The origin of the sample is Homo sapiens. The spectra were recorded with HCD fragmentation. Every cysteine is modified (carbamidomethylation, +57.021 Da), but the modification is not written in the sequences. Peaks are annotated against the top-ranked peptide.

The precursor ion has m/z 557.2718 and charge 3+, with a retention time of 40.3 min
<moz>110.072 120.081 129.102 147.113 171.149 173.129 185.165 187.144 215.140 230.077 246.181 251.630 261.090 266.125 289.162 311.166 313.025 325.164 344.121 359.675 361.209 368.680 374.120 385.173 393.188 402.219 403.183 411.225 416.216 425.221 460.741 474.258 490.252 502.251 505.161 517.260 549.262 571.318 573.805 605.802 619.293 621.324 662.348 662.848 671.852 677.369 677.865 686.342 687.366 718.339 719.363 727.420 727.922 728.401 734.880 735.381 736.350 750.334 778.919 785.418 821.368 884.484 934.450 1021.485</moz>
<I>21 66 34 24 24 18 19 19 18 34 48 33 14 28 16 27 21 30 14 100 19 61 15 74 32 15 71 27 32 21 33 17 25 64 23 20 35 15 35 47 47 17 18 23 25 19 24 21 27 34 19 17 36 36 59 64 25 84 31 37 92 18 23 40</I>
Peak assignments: y1+ at 147.11, y2+ at 246.18, y3+ at 361.21, y4+ at 490.25, y5+ at 619.29, y6+ at 750.33, y7+ at 821.37, y8+ at 934.45, y9+ at 1021.49, b2+ at 266.13, b3+ at 403.18, b4+ at 502.25, b4++ at 251.63, b5++ at 325.16, b6+ at 736.35, b6++ at 368.68, b7++ at 425.22, b8++ at 460.74, y1-H2O+ at 129.10, b3-H2O+ at 385.17, b6-H2O+ at 718.34, b6-H2O++ at 359.68, b7-H2O++ at 416.22, b9-H2O++ at 517.26, a4+ at 474.26, int(ME) at 261.09, int(EED) at 374.12, int(MEED) at 505.16, Imm-H at 110.07, Imm-F at 120.08
Leading candidate: HQHVFSLAMEEDVK
Probability: 0.99
Mass error: +0.3 ppm; Backbone bonds with an ion: 12 of 13; Protein: Zinc finger protein 704 (ZNF704, Q6ZNC4); Taxon: Homo sapiens